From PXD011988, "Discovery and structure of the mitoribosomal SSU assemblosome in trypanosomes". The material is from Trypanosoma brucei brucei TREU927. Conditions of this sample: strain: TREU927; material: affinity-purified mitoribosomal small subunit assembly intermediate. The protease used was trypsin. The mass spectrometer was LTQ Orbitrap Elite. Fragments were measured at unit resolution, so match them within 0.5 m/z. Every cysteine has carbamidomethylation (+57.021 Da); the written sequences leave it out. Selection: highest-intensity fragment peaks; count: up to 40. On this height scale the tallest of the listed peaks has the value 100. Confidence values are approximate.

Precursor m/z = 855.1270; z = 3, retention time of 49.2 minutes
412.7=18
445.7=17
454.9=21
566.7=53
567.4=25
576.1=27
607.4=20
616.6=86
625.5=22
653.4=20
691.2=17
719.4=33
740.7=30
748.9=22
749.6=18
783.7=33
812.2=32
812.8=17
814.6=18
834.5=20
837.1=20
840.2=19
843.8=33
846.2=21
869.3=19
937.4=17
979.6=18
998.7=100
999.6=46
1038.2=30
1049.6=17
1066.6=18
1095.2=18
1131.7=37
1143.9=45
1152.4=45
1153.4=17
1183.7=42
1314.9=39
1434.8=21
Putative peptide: ENRDHNGIITVMGKPLSLVLDNK, 90%
Modified residues: none | Formula: C110H187N33O35S | Theoretical neutral mass: 2562.3588 Da | Cleavages seen: 10 of 22 | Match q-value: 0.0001 | Observed mass: 2562.359 Da | Order taken from the database: N2-I8, P15-V19, L20-D21, N22-K23
Explained peaks:
412.7=18 "none"
445.7=17 "none"
454.9=21 "none"
566.7=53 "none"
567.4=25 "none"
576.1=27 "b10++"
607.4=20 "none"
616.6=86 "b11-H2O++"
625.5=22 "b11++"
653.4=20 "none"
691.2=17 "b12++"
719.4=33 "b13++"
740.7=30 "none"
748.9=22 "none"
749.6=18 "none"
783.7=33 "b14++"
812.2=32 "y22+++"
812.8=17 "none"
814.6=18 "y15++"
834.5=20 "none"
837.1=20 "none"
840.2=19 "none"
843.8=33 "none"
846.2=21 "none"
869.3=19 "none"
937.4=17 "none"
979.6=18 "b18-H2O++"
998.7=100 "y9"
999.6=46 "y9 isotope"
1038.2=30 "b19++"
1049.6=17 "b9"
1066.6=18 "none"
1095.2=18 "none"
1131.7=37 "none"
1143.9=45 "none"
1152.4=45 "b21++"
1153.4=17 "none"
1183.7=42 "y11"
1314.9=39 "y12"
1434.8=21 "none"